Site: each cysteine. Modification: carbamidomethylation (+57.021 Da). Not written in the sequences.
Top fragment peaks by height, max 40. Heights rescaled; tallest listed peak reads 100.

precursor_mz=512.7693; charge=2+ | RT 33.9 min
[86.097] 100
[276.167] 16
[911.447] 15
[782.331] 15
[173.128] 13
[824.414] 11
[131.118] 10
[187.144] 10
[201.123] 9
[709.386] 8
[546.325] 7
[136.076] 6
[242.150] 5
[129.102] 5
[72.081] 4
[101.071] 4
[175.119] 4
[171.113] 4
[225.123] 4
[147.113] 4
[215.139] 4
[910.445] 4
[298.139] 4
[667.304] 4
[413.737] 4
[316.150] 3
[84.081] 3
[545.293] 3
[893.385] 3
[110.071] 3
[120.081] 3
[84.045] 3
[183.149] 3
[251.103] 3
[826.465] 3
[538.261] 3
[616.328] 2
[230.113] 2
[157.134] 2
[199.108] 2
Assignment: LSDYGTQLK
Match confidence: 0.99
Mods: none
Molecular formula: C45H73N11O16
Monoisotopic mass: 1023.5237 Da
Precursor error: +0.4 ppm
Explained intensity: 65%
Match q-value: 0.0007
Precursor neutral mass: 1023.524 Da
Residues whose order the peaks leave open: G5-L8
What each peak is: 86.097: imm. L/I, 911.447: y8, 173.128: a2, 824.414: y7, 201.123: b2, 709.386: y6, 546.325: y5, 136.076: imm. Y, 242.150: int QL, 129.102: y1-H2O, 101.071: imm. Q, 147.113: y1, 298.139: b3-H2O, 316.150: b3, 84.081: imm. K-NH3, 84.045: imm. Q-NH3, 230.113: int TQ

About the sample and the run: Derived from Methylocystis hydrogenophila. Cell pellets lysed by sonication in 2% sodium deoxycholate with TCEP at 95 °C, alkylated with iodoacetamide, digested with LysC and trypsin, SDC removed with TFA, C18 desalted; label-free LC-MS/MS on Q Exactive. Sample conditions: strain: SC2; material: cells. Protein digestion was performed with trypsin. Mass spectrometer used: Q Exactive.